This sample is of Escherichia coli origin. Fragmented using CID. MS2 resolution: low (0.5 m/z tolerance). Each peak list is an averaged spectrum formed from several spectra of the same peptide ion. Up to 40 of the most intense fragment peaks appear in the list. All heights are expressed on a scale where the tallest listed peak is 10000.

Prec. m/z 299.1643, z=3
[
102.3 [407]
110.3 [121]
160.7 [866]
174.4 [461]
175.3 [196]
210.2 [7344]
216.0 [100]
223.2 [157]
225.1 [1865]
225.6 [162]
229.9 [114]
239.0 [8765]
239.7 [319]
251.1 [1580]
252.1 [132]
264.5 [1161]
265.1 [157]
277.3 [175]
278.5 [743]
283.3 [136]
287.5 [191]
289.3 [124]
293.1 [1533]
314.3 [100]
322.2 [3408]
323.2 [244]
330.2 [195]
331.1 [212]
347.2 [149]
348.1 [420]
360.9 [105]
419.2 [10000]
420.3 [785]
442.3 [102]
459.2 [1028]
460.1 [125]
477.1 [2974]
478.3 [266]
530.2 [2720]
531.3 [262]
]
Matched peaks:
322.2	y2 +FR
419.2	y3 +P
210.2	y3^2+
251.1	b2 +HL
348.1	b3 +P
477.1	b4 +E
239.0	b4^2+
530.2	y4-18
459.2	b4-18
293.1	precursor-18^3+
420.3	y3 isotope
460.1	b4-18 isotope
478.3	b4 isotope
531.3	y4-18 isotope
Leading candidate: HLPEPFR
P(correct): 0.99
Molecular formula: C42H62N12O10; Theoretical neutral mass: 894.4712 Da; Explained intensity: 83%; Bond coverage: 4 of 6